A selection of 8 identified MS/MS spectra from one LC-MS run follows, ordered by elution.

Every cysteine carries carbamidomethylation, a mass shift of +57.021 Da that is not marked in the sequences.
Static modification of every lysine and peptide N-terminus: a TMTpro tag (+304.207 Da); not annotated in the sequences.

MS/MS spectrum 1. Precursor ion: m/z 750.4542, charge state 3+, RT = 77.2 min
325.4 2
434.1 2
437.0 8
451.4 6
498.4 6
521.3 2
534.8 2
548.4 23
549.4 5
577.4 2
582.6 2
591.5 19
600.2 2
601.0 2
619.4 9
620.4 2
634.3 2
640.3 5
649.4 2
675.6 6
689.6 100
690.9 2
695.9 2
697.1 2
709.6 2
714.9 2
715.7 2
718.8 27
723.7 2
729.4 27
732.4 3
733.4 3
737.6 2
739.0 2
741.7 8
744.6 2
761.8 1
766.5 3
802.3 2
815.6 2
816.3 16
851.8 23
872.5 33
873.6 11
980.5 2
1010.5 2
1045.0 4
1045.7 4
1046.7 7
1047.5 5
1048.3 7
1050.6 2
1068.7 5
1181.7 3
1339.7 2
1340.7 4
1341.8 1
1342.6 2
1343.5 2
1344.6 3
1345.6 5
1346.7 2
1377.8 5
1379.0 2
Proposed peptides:
- KEEWPVPGVAPK (prob. 99%)
Share of listed intensity explained: 68%
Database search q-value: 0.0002
Peak annotations:
325.4 2 n/a
434.1 2 n/a
437.0 8 y6 2+
451.4 6 y1
498.4 6 b3 2+
521.3 2 n/a
534.8 2 n/a
548.4 23 y2
549.4 5 y2 isotope
577.4 2 n/a
582.6 2 n/a
591.5 19 b4 2+
600.2 2 n/a
601.0 2 n/a
619.4 9 y3
620.4 2 y3 isotope
634.3 2 n/a
640.3 5 n/a
649.4 2 n/a
675.6 6 n/a
689.6 100 b6 2+
690.9 2 n/a
695.9 2 n/a
697.1 2 n/a
709.6 2 a1
714.9 2 n/a
715.7 2 n/a
718.8 27 n/a
723.7 2 n/a
729.4 27 b7-H2O 2+ or b7-NH3 2+
732.4 3 n/a
733.4 3 n/a
737.6 2 b1
739.0 2 n/a
741.7 8 n/a
744.6 2 n/a
761.8 1 n/a
766.5 3 b8 2+
802.3 2 n/a
815.6 2 n/a
816.3 16 b9 2+
851.8 23 b10 2+
872.5 33 y6
873.6 11 y6 isotope
980.5 2 n/a
1010.5 2 n/a
1045.0 4 n/a
1045.7 4 n/a
1046.7 7 n/a
1047.5 5 n/a
1048.3 7 n/a
1050.6 2 n/a
1068.7 5 y8
1181.7 3 b4
1339.7 2 n/a
1340.7 4 n/a
1341.8 1 n/a
1342.6 2 n/a
1343.5 2 n/a
1344.6 3 n/a
1345.6 5 n/a
1346.7 2 n/a
1377.8 5 b6
1379.0 2 b6 isotope

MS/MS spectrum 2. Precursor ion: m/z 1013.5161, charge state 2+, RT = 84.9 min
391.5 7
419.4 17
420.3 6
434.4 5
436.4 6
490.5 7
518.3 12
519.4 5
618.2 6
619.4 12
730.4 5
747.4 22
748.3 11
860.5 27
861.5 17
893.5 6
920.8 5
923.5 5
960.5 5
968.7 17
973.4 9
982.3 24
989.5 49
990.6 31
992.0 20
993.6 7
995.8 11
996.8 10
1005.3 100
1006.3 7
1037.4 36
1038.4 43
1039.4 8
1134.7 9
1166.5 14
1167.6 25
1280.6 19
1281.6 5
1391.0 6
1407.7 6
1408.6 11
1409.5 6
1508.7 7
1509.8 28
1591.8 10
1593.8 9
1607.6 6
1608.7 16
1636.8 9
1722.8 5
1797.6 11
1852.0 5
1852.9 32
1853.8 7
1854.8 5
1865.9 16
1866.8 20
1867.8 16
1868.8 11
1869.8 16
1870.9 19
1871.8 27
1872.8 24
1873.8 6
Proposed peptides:
- NVTQIEPFCLETDR (prob. 99%)
Share of listed intensity explained: 40%
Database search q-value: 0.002
Peak annotations:
391.5 7 n/a
419.4 17 b1
420.3 6 b1 isotope
434.4 5 n/a
436.4 6 n/a
490.5 7 n/a
518.3 12 b2
519.4 5 n/a
618.2 6 n/a
619.4 12 b3
730.4 5 b4-NH3
747.4 22 b4
748.3 11 b4 isotope
860.5 27 b5
861.5 17 b5 isotope
893.5 6 n/a
920.8 5 n/a
923.5 5 y7-NH3
960.5 5 n/a
968.7 17 n/a
973.4 9 n/a
982.3 24 n/a
989.5 49 b6
990.6 31 b6 isotope
992.0 20 n/a
993.6 7 n/a
995.8 11 n/a
996.8 10 n/a
1005.3 100 precursor-NH3 2+
1006.3 7 n/a
1037.4 36 y8
1038.4 43 n/a
1039.4 8 n/a
1134.7 9 n/a
1166.5 14 y9
1167.6 25 n/a
1280.6 19 n/a
1281.6 5 n/a
1391.0 6 n/a
1407.7 6 y11
1408.6 11 n/a
1409.5 6 n/a
1508.7 7 y12
1509.8 28 n/a
1591.8 10 n/a
1593.8 9 n/a
1607.6 6 y13
1608.7 16 n/a
1636.8 9 n/a
1722.8 5 n/a
1797.6 11 n/a
1852.0 5 b13
1852.9 32 n/a
1853.8 7 n/a
1854.8 5 n/a
1865.9 16 n/a
1866.8 20 n/a
1867.8 16 n/a
1868.8 11 n/a
1869.8 16 n/a
1870.9 19 n/a
1871.8 27 n/a
1872.8 24 n/a
1873.8 6 n/a

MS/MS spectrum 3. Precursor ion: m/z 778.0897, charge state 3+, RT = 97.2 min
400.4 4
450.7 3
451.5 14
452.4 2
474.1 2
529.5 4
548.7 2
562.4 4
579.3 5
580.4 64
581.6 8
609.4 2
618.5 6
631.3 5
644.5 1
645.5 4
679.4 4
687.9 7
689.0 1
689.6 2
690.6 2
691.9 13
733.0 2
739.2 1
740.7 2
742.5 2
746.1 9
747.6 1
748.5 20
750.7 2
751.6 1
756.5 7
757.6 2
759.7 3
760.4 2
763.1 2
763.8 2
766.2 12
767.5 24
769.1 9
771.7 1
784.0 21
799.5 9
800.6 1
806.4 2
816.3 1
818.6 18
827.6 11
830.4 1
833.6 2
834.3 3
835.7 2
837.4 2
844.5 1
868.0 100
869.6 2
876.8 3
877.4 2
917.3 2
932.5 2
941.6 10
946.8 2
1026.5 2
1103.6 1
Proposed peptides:
- SAEEINSEAFLASVEK (prob. 90%)
Share of listed intensity explained: 67%
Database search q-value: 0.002
Peak annotations:
400.4 4 n/a
450.7 3 n/a
451.5 14 y1
452.4 2 y1 isotope
474.1 2 n/a
529.5 4 n/a
548.7 2 n/a
562.4 4 y2-H2O
579.3 5 n/a
580.4 64 y2
581.6 8 y2 isotope
609.4 2 n/a
618.5 6 b9 2+
631.3 5 n/a
644.5 1 n/a
645.5 4 n/a
679.4 4 y3
687.9 7 n/a
689.0 1 n/a
689.6 2 n/a
690.6 2 n/a
691.9 13 b10 2+
733.0 2 n/a
739.2 1 n/a
740.7 2 n/a
742.5 2 n/a
746.1 9 n/a
747.6 1 n/a
748.5 20 b11 2+ or y4-H2O
750.7 2 n/a
751.6 1 n/a
756.5 7 n/a
757.6 2 n/a
759.7 3 n/a
760.4 2 n/a
763.1 2 n/a
763.8 2 n/a
766.2 12 y4
767.5 24 n/a
769.1 9 n/a
771.7 1 n/a
784.0 21 b12 2+
799.5 9 n/a
800.6 1 n/a
806.4 2 n/a
816.3 1 n/a
818.6 18 b13-H2O 2+
827.6 11 b13 2+
830.4 1 n/a
833.6 2 n/a
834.3 3 b5
835.7 2 n/a
837.4 2 y5
844.5 1 n/a
868.0 100 b14-H2O 2+
869.6 2 n/a
876.8 3 n/a
877.4 2 n/a
917.3 2 n/a
932.5 2 n/a
941.6 10 b15 2+
946.8 2 n/a
1026.5 2 n/a
1103.6 1 n/a

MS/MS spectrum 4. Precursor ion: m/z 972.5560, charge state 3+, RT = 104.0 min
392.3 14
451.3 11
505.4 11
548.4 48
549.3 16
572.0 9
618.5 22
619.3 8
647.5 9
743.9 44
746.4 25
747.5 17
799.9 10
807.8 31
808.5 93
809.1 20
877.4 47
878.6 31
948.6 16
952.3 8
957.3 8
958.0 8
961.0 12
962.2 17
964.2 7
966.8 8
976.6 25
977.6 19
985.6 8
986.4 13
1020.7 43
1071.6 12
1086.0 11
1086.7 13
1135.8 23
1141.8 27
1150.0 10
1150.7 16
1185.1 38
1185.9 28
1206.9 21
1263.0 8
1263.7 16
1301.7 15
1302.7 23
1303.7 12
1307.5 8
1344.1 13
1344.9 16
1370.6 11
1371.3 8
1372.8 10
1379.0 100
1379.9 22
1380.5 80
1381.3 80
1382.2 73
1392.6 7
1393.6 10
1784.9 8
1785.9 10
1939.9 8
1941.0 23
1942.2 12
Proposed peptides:
- SLLQMVPLDEGASERPLQVPK (prob. 99%)
Share of listed intensity explained: 37%
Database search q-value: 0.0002
Peak annotations:
392.3 14 b1
451.3 11 y1
505.4 11 b2
548.4 48 y2
549.3 16 y2 isotope
572.0 9 n/a
618.5 22 b3
619.3 8 b3 isotope
647.5 9 y3
743.9 44 n/a
746.4 25 b4
747.5 17 n/a
799.9 10 n/a
807.8 31 n/a
808.5 93 y12 2+
809.1 20 n/a
877.4 47 b5
878.6 31 b5 isotope
948.6 16 a6
952.3 8 n/a
957.3 8 n/a
958.0 8 n/a
961.0 12 n/a
962.2 17 n/a
964.2 7 n/a
966.8 8 precursor-H2O 3+
976.6 25 b6
977.6 19 b6 isotope
985.6 8 y6
986.4 13 n/a
1020.7 43 n/a
1071.6 12 n/a
1086.0 11 y17 2+
1086.7 13 n/a
1135.8 23 n/a
1141.8 27 y7
1150.0 10 y18 2+
1150.7 16 n/a
1185.1 38 b19 2+
1185.9 28 n/a
1206.9 21 n/a
1263.0 8 y20 2+
1263.7 16 n/a
1301.7 15 b9
1302.7 23 n/a
1303.7 12 n/a
1307.5 8 n/a
1344.1 13 n/a
1344.9 16 n/a
1370.6 11 n/a
1371.3 8 n/a
1372.8 10 n/a
1379.0 100 n/a
1379.9 22 n/a
1380.5 80 n/a
1381.3 80 n/a
1382.2 73 n/a
1392.6 7 n/a
1393.6 10 n/a
1784.9 8 n/a
1785.9 10 n/a
1939.9 8 y15
1941.0 23 n/a
1942.2 12 n/a

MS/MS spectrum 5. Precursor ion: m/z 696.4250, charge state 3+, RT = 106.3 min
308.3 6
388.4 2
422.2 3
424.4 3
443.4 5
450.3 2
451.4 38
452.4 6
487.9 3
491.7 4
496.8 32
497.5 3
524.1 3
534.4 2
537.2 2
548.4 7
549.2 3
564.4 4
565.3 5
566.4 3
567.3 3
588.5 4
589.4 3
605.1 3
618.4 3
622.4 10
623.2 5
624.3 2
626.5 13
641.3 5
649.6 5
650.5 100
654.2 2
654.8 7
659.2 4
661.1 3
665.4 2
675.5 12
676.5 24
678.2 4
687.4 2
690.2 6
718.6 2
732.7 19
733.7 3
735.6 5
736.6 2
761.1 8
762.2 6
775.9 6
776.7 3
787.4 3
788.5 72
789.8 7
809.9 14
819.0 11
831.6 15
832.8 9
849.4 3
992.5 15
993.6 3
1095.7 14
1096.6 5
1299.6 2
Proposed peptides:
- SILGLPPLPEDSIK (prob. 90%)
Share of listed intensity explained: 58%
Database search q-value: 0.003
Peak annotations:
308.3 6 n/a
388.4 2 n/a
422.2 3 n/a
424.4 3 n/a
443.4 5 n/a
450.3 2 n/a
451.4 38 y1
452.4 6 y1 isotope
487.9 3 n/a
491.7 4 n/a
496.8 32 y6 2+
497.5 3 n/a
524.1 3 n/a
534.4 2 n/a
537.2 2 n/a
548.4 7 b8 2+
549.2 3 n/a
564.4 4 y2
565.3 5 n/a
566.4 3 n/a
567.3 3 n/a
588.5 4 n/a
589.4 3 n/a
605.1 3 n/a
618.4 3 b3
622.4 10 n/a
623.2 5 n/a
624.3 2 n/a
626.5 13 n/a
641.3 5 n/a
649.6 5 n/a
650.5 100 y9 2+
654.2 2 n/a
654.8 7 n/a
659.2 4 n/a
661.1 3 n/a
665.4 2 n/a
675.5 12 b4
676.5 24 n/a
678.2 4 n/a
687.4 2 n/a
690.2 6 n/a
718.6 2 n/a
732.7 19 n/a
733.7 3 n/a
735.6 5 y11 2+
736.6 2 n/a
761.1 8 n/a
762.2 6 n/a
775.9 6 n/a
776.7 3 n/a
787.4 3 n/a
788.5 72 b5
789.8 7 n/a
809.9 14 b13-H2O 2+
819.0 11 b13 2+
831.6 15 n/a
832.8 9 n/a
849.4 3 n/a
992.5 15 y6
993.6 3 y6 isotope
1095.7 14 b8
1096.6 5 b8 isotope
1299.6 2 y9

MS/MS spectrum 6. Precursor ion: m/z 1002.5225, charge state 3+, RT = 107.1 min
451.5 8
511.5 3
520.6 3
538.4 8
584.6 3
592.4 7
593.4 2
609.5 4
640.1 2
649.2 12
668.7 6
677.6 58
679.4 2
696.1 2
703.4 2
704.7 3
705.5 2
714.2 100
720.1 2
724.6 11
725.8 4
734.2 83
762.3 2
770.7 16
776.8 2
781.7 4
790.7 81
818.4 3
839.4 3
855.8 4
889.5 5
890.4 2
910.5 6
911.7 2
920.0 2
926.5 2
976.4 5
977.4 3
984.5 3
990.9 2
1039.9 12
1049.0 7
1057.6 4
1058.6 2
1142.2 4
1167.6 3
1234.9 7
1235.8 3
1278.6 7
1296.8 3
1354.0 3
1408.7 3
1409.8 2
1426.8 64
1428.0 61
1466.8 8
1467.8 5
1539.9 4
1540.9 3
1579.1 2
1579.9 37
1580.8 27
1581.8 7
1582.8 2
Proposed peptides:
- SSLSCSLQEGLIPGSQFWDASK (prob. 99%)
Share of listed intensity explained: 77%
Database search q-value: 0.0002
Peak annotations:
451.5 8 y1
511.5 3 n/a
520.6 3 n/a
538.4 8 y2
584.6 3 n/a
592.4 7 n/a
593.4 2 n/a
609.5 4 y3
640.1 2 n/a
649.2 12 b9 2+
668.7 6 n/a
677.6 58 b10 2+
679.4 2 b4
696.1 2 n/a
703.4 2 n/a
704.7 3 n/a
705.5 2 n/a
714.2 100 y10 2+
720.1 2 n/a
724.6 11 y4 or b11-H2O 2+
725.8 4 n/a
734.2 83 b11 2+
762.3 2 n/a
770.7 16 y11 2+
776.8 2 n/a
781.7 4 n/a
790.7 81 b12 2+
818.4 3 n/a
839.4 3 b5
855.8 4 y13 2+
889.5 5 n/a
890.4 2 n/a
910.5 6 y5
911.7 2 n/a
920.0 2 n/a
926.5 2 b6
976.4 5 n/a
977.4 3 n/a
984.5 3 n/a
990.9 2 n/a
1039.9 12 b17-H2O 2+
1049.0 7 n/a
1057.6 4 y6
1058.6 2 y6 isotope
1142.2 4 n/a
1167.6 3 b8
1234.9 7 b20 2+
1235.8 3 n/a
1278.6 7 n/a
1296.8 3 b9
1354.0 3 n/a
1408.7 3 y10-H2O
1409.8 2 n/a
1426.8 64 y10
1428.0 61 n/a
1466.8 8 b11
1467.8 5 b11 isotope
1539.9 4 y11
1540.9 3 y11 isotope
1579.1 2 n/a
1579.9 37 b12
1580.8 27 b12 isotope
1581.8 7 n/a
1582.8 2 n/a

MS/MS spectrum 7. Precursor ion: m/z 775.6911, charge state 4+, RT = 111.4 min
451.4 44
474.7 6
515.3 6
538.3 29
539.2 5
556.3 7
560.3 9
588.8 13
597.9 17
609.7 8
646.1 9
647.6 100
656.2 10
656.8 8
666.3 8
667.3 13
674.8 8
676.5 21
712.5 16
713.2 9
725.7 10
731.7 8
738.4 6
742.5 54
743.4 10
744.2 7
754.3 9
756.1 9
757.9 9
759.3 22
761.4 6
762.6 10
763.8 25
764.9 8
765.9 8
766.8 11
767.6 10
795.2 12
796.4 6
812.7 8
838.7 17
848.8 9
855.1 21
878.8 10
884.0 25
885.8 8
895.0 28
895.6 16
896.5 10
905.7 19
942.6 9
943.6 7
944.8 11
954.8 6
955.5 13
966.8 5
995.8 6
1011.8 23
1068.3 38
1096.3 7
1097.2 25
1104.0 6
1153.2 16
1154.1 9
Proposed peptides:
- FLGATTDTTVLEANAVLLGIQESK (prob. 90%)
Share of listed intensity explained: 30%
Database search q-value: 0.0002
Peak annotations:
451.4 44 y1
474.7 6 n/a
515.3 6 n/a
538.3 29 y2
539.2 5 y2 isotope
556.3 7 n/a
560.3 9 n/a
588.8 13 n/a
597.9 17 n/a
609.7 8 n/a
646.1 9 y9 2+
647.6 100 n/a
656.2 10 n/a
656.8 8 n/a
666.3 8 n/a
667.3 13 y3
674.8 8 n/a
676.5 21 n/a
712.5 16 n/a
713.2 9 n/a
725.7 10 n/a
731.7 8 n/a
738.4 6 y11 2+
742.5 54 n/a
743.4 10 n/a
744.2 7 n/a
754.3 9 n/a
756.1 9 n/a
757.9 9 n/a
759.3 22 n/a
761.4 6 n/a
762.6 10 n/a
763.8 25 n/a
764.9 8 n/a
765.9 8 n/a
766.8 11 n/a
767.6 10 n/a
795.2 12 n/a
796.4 6 n/a
812.7 8 n/a
838.7 17 y13 2+
848.8 9 n/a
855.1 21 n/a
878.8 10 n/a
884.0 25 n/a
885.8 8 n/a
895.0 28 y14 2+
895.6 16 b6
896.5 10 b6 isotope
905.7 19 b15 2+
942.6 9 n/a
943.6 7 n/a
944.8 11 y15 2+
954.8 6 n/a
955.5 13 n/a
966.8 5 n/a
995.8 6 n/a
1011.8 23 b17 2+
1068.3 38 b18 2+
1096.3 7 n/a
1097.2 25 n/a
1104.0 6 n/a
1153.2 16 b20 2+
1154.1 9 n/a

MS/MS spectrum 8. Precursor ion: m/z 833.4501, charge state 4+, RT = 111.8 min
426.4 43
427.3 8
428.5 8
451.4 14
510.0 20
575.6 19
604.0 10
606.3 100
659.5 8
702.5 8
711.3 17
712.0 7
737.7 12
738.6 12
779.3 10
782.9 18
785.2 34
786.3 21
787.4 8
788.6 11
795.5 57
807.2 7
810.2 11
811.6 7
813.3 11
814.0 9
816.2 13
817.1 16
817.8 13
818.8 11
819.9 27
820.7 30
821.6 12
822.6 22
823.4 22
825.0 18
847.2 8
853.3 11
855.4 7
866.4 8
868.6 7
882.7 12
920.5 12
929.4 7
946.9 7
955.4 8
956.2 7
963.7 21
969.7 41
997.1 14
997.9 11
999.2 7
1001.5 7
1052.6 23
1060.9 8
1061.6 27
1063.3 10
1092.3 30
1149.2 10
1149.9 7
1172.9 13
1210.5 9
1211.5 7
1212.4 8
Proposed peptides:
- ALGILTYLGQSAAEAQTQPPWYQLPPGR (prob. 90%)
Share of listed intensity explained: 27%
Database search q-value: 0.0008
Peak annotations:
426.4 43 y4
427.3 8 y4 isotope
428.5 8 n/a
451.4 14 n/a
510.0 20 n/a
575.6 19 n/a
604.0 10 n/a
606.3 100 y10 2+
659.5 8 b4
702.5 8 n/a
711.3 17 n/a
712.0 7 n/a
737.7 12 n/a
738.6 12 n/a
779.3 10 n/a
782.9 18 n/a
785.2 34 n/a
786.3 21 n/a
787.4 8 n/a
788.6 11 n/a
795.5 57 n/a
807.2 7 n/a
810.2 11 n/a
811.6 7 n/a
813.3 11 n/a
814.0 9 n/a
816.2 13 n/a
817.1 16 n/a
817.8 13 n/a
818.8 11 n/a
819.9 27 y14 2+
820.7 30 n/a
821.6 12 n/a
822.6 22 n/a
823.4 22 n/a
825.0 18 n/a
847.2 8 b14 2+
853.3 11 n/a
855.4 7 b6-H2O
866.4 8 n/a
868.6 7 n/a
882.7 12 b15 2+
920.5 12 n/a
929.4 7 n/a
946.9 7 n/a
955.4 8 y17 2+
956.2 7 n/a
963.7 21 n/a
969.7 41 n/a
997.1 14 b17 2+
997.9 11 n/a
999.2 7 y18 2+
1001.5 7 n/a
1052.6 23 n/a
1060.9 8 n/a
1061.6 27 n/a
1063.3 10 y19 2+
1092.3 30 n/a
1149.2 10 b20-H2O 2+
1149.9 7 n/a
1172.9 13 n/a
1210.5 9 y10
1211.5 7 y10 isotope
1212.4 8 n/a

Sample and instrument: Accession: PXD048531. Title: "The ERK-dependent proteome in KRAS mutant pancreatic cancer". Sample organism: Homo sapiens. Sample conditions: material: cultured cells; health: pancreatic ductal adenocarcinoma (KRAS mutant); extract: total peptides (global proteome); multiplexed conditions: SCH772984 1 uM vs vehicle (DMSO), 1 h and 24 h; fraction: 16. Peptides were produced with trypsin as the protease. Instrument = Orbitrap Fusion Lumos; fragmentation = CID. Low-resolution MS/MS; allow 0.5 m/z on fragment masses.